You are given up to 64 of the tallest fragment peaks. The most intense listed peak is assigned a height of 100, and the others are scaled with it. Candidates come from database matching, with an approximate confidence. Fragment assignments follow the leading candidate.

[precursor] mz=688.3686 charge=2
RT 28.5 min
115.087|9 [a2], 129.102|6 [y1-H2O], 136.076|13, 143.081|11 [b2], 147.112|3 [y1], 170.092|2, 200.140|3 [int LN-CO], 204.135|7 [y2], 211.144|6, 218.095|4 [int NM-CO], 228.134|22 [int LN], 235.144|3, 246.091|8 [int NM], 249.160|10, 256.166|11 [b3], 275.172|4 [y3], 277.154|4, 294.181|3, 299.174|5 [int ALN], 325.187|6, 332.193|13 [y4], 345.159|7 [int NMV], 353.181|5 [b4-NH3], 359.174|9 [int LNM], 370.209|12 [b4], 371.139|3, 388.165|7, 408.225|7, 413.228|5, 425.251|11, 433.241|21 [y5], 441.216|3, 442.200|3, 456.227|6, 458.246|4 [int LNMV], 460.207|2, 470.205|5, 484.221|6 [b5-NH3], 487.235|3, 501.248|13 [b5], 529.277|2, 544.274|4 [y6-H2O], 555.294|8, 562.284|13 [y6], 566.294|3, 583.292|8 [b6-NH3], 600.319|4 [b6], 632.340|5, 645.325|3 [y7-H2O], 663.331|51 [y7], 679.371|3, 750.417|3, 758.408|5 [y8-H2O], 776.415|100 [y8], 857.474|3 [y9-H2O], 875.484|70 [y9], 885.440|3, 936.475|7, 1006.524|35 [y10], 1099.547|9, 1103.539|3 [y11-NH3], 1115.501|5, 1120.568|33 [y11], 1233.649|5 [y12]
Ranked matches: {"AALNMVITETGAGK": 0.99}
Modified residues: none
Mass error: +3.6 ppm
From protein: Glyceraldehyde-3-phosphate dehydrogenase, type I (Celly_0009, F0REQ2)
Species: Cellulophaga lytica
Neutral mass: 1374.723 Da
Peptide ends: one end was not made by the enzyme

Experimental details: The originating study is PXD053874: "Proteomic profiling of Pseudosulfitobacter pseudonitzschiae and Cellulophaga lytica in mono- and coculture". The study's record names Cellulophaga lytica and Pseudosulfitobacter pseudonitzschiae. The sample: material: cells from agar colonies; medium: RMAR agar (1.2% agar). Proteins were proteolysed with trypsin. Fragmentation: HCD; instrument: Orbitrap Exploris 480.